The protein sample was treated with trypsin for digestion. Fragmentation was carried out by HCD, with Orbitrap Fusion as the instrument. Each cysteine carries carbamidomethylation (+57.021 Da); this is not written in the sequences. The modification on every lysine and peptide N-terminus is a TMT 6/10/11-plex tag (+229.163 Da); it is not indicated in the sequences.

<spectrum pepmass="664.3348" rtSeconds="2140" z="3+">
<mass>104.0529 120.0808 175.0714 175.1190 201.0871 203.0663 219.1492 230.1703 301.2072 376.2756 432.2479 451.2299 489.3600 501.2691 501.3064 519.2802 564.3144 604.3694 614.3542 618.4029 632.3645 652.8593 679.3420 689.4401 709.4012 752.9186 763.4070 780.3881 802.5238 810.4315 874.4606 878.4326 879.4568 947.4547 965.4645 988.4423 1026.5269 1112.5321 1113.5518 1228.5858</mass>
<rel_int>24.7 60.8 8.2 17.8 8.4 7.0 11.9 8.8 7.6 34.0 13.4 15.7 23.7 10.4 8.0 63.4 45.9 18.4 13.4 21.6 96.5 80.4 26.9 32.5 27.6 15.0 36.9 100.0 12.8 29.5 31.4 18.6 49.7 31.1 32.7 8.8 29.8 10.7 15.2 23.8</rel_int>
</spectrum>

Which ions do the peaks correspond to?
- y1 +R, 175.1190
- y3 +FE, 451.2299
- y4 +I, 564.3144
- y5 +D, 679.3420
- y6 +T, 780.3881
- y7 +V, 879.4568
- y8 +F, 1026.5269
- y9 +S, 1113.5518
- y10 +N[Deamidated], 1228.5858
- b1 +A, 301.2072
- b2 +M, 432.2479
- b3 +S, 519.2802
- b4 +I, 632.3645
- b5 +M, 763.4070
- b6 +N[Deamidated], 878.4326
- b7 +S, 965.4645
- b8 +F, 1112.5321
- b3-H2O, 501.2691
- b4-H2O, 614.3542
- b7-H2O, 947.4547
- a4, 604.3694
- int N[Deamidated]S-CO, 175.0714
- int N[Deamidated]S, 203.0663
- Imm-M, 104.0529
- Imm-F, 120.0808
- whole tag, 230.1703

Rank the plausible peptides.
* AMSIMN[Deamidated]SFVTDIFER: 0.99

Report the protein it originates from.
Histone H2B type 1-A (H2BC1, Q96A08), residues 60 to 74.

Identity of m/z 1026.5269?
Ion y8 is the peak at m/z 1026.5269: the last 8 residues (FVTDIFER), charge 1+.

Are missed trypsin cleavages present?
No.

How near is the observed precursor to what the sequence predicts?
Theory gives m/z 664.3320; the error is then +4.2 ppm.